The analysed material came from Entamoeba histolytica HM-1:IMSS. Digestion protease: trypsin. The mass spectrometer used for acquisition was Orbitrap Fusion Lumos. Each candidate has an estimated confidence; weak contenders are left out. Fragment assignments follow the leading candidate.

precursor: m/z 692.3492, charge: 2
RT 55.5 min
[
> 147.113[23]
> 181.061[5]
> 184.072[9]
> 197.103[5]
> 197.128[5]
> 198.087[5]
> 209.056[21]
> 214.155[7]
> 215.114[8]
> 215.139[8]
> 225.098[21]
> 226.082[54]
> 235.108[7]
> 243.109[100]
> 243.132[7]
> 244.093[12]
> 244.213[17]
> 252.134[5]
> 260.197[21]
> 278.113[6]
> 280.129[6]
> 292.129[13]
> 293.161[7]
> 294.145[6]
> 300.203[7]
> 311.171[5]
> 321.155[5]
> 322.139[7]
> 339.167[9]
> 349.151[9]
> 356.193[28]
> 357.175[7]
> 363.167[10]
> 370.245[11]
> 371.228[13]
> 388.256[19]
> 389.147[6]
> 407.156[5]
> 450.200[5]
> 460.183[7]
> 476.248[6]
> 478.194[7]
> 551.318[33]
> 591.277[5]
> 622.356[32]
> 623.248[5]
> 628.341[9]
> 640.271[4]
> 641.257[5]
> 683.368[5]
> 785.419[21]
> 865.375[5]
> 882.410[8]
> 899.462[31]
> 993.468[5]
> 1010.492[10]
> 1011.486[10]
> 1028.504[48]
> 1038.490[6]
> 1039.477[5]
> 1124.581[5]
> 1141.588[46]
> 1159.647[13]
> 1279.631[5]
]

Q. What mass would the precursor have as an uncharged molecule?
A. 1382.684 Da; that is (m/z − 1.00728) times 2.

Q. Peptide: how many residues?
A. A total of 11 residues.

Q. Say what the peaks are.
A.
- 147.113: y1 +K
- 260.197: y2 +I
- 388.256: y3 +Q
- 551.318: y4 +Y
- 622.356: y5 +A
- 785.419: y6 +Y
- 899.462: y7 +N
- 1028.504: y8 +E
- 1141.588: y9 +L
- 243.109: b2 +NQ
- 356.193: b3 +L
- 370.245: y3-H2O
- 371.228: y3-NH3
- 1010.492: y8-H2O
- 1011.486: y8-NH3
- 225.098: b2-H2O
- 226.082: b2-NH3
- 339.167: b3-NH3
- 215.114: a2
- 215.139: int. LE-CO
- 235.108: int. YA
- 243.132: int. LE
- 244.093: int. EN
- 278.113: int. NY
- 292.129: int. YQ
- 349.151: int. NYA
- 357.175: int. LEN
- 363.167: int. AYQ
- 389.147: int. ENY-H2O
- 407.156: int. ENY
- 476.248: int. AYQI
- 478.194: int. ENYA

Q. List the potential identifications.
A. NQLENYAYQIK (0.99)

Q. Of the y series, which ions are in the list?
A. y1, y2, y3, y4, y5, y6, y7, y8 and y9.

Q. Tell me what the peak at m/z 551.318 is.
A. Peak at m/z 551.318, assigned y4: the last 4 residues (YQIK), charge 1+.

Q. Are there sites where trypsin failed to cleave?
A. No, none.